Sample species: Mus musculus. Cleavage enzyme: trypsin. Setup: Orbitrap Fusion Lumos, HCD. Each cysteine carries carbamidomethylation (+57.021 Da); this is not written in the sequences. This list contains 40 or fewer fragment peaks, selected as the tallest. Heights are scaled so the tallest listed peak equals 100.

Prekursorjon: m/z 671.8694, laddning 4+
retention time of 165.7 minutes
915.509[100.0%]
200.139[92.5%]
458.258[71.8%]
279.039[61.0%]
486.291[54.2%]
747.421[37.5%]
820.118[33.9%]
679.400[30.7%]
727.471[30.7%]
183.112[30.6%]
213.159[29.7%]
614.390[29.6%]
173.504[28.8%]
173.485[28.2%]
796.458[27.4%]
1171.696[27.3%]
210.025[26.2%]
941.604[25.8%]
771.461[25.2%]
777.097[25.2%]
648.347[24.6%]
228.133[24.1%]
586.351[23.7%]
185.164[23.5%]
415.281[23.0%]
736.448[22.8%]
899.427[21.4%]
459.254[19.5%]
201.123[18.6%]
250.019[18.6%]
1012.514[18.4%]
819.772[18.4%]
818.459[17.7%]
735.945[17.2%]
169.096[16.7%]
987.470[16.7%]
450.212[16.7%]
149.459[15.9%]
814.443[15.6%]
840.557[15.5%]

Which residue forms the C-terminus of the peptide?
It is lysine (K).

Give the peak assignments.
a_2 at 200.139, y_4 at 486.291, y_12^2 at 679.400, y_6 at 727.471, y_5 at 614.390, y_10 at 1171.696, y_8 at 941.604, y_14^2 at 771.461, b_2 at 228.133, y_10^2 at 586.351, y_13^2 iso1 at 736.448, b_7 at 899.427, b_8 at 1012.514, y_21^3 at 819.772, y_13^2 at 735.945, b_7^2 at 450.212, y_7 at 840.557

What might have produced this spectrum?
NLEEQREIMALSVTETLIKPLEK
P(correct): 99%

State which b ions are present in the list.
b2, b7 and b8.